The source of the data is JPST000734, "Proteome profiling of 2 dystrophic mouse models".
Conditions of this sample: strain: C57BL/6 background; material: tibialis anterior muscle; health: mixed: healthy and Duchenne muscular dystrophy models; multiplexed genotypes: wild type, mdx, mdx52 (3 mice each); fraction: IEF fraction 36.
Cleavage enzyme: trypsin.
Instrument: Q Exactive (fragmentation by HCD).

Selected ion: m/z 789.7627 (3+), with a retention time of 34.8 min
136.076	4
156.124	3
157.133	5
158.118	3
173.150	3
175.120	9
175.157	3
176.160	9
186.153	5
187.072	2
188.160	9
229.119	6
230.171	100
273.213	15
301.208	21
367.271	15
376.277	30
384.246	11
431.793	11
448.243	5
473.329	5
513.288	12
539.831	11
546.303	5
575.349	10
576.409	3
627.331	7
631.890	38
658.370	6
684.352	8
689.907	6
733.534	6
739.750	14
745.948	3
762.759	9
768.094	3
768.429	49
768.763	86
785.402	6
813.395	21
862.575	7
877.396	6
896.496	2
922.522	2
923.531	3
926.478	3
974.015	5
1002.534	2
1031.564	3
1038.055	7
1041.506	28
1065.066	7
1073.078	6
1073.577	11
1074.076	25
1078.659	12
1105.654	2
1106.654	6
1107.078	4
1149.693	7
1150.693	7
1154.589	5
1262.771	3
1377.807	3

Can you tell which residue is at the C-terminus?
Lysine, symbol K.

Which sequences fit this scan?
[TMT6plex]-AM[Oxidation]ENGEIDLASEEK[TMT6plex]K[TMT6plex]
How sure: 0.99

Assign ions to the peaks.
376.277: y1
733.534: y2
367.271: y2^2
862.575: y3
431.793: y3^2
1078.659: y5
539.831: y5^2
1149.693: y6
575.349: y6^2
1262.771: y7
631.890: y7^2
1377.807: y8
745.948: y9^2
301.208: b1
448.243: b2
877.396: b6
384.246: b2-CH4SO
513.288: b3-CH4SO
627.331: b4-CH4SO
684.352: b5-CH4SO
813.395: b6-CH4SO
926.478: b7-CH4SO
1041.506: b8-CH4SO
1154.589: b9-CH4SO
273.213: a1
768.429: prec-CH4SO^3
230.171: tag ion
768.763: prec-CH4SO^3 13C
1150.693: y6 13C

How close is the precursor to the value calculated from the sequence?
The calculated m/z equals 789.7609; accordingly, the error equals +2.3 ppm.

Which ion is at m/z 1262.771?
For m/z 1262.771, the assignment is y7: the last 7 residues (LASEEKK), charge 1+.

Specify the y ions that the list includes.
y1, y2, y3, y5, y6, y7, y8 and y9.